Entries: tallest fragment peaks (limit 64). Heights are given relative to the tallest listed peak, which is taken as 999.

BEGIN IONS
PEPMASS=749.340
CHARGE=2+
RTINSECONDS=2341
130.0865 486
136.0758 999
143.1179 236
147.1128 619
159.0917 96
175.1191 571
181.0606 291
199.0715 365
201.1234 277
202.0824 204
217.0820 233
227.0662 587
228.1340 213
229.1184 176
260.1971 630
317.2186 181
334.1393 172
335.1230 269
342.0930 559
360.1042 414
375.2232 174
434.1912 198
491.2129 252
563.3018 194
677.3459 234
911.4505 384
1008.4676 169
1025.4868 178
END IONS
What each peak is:
- y1-NH3, 130.0865
- y1, 147.1128
- int DL-CO, 201.1234
- int NS, 202.0824
- a2, 217.0820
- b2-H2O, 227.0662
- int LN, 228.1340
- int DL, 229.1184
- y2, 260.1971
- b3-H2O, 342.0930
- b3, 360.1042
- y3, 375.2232
- y5, 563.3018
- y6, 677.3459
- y8, 911.4505
- y9-NH3, 1008.4676
- y9, 1025.4868
Likeliest peptide: EDDLNSFNSTDLK
How sure: near certain, 99%
Theoretical neutral mass: 1496.6631 Da; Measured neutral mass: 1496.665 Da; Order taken from the database: E1-D3, S6-F7, S9-T10

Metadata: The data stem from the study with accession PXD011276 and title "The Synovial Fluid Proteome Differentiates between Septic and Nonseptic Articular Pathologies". The sample was sourced from Equus caballus. The study profiles the equine synovial fluid proteome to find protein markers that separate septic from non-septic joint disease, and osteoarthritis from osteochondrosis. Synovial fluid from clinically diagnosed horses and from healthy abattoir joints was compared by label-free quantitative proteomics. The runs here cover the healthy, osteoarthritis and osteochondrosis groups. Experimental condition: material: synovial fluid; health: osteoarthritis; extract: ProteoMiner low-abundance protein enrichment, on-bead tryptic digest. Cleaved with trypsin. Instrument = Q Exactive.